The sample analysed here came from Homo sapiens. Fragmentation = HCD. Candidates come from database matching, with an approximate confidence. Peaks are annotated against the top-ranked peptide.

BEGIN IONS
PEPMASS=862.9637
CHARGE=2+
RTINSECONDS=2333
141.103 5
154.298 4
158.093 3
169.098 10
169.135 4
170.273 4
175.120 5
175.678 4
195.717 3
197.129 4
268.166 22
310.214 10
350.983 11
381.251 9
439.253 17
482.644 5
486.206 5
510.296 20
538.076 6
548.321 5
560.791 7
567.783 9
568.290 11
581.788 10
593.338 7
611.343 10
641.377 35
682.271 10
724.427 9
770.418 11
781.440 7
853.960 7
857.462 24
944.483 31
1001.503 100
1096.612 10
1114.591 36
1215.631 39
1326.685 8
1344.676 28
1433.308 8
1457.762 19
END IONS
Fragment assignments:
mz,ion
175.120,y1
641.377,y7
770.418,y8
944.483,y10
1001.503,y11
1114.591,y12
1215.631,y13
1344.676,y14
1457.762,y15
169.098,b2
268.166,b3
381.251,b4
510.296,b5
611.343,b6
724.427,b7
781.440,b8
158.093,y1-NH3
593.338,b6-H2O
141.103,a2
853.960,precursor-H2O^2+
169.135,internal PV-CO
197.129,internal PV
310.214,internal PVL
439.253,internal PVLE
Proposed sequence: APVLETLGSSEPAGGALR
Probability: 0.99
Competing matches: none
Modified residues: none
Formula: C74H125N21O26
Matched intensity: 76%
Taxon: Homo sapiens
Stretches of unproven order: A1-P2, P12-L17